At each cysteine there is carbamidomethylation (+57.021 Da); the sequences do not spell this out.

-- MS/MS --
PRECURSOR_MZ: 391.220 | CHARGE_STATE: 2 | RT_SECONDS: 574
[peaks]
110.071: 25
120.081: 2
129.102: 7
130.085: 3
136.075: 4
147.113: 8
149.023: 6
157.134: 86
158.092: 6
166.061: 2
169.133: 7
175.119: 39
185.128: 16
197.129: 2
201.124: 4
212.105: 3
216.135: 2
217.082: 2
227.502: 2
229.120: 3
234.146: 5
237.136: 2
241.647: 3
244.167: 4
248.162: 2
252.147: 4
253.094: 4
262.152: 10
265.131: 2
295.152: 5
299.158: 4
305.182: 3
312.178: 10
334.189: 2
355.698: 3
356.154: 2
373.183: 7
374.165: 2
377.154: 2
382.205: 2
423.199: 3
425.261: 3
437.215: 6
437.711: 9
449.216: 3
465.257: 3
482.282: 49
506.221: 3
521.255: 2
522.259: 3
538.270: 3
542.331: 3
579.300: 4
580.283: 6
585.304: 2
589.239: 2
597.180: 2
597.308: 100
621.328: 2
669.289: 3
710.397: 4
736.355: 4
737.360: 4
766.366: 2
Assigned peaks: y1 (175.119); y2 (312.178); y3 (425.261); y4 (482.282); y4 2+ (241.647); y5 (597.308); y5 2+ (299.158); y6 (710.397); y6 2+ (355.698); b2 (185.128); y1-NH3 (158.092); y2-NH3 (295.152); y4-NH3 (465.257); y5-H2O (579.300); y5-NH3 (580.283); a2 (157.134); internal-ID-CO (201.124); internal-ID (229.120); internal-DGIH (423.199); immonium H (110.071)
Proposed peptide: AIDGIHR (near certain, 99%)
Calculated mass: 780.4242 Da
Neutral mass: 780.425 Da

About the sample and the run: Material from Bos taurus was analysed. Digest: trypsin. Peptides were fragmented with HCD and the spectra were recorded on Q Exactive HF.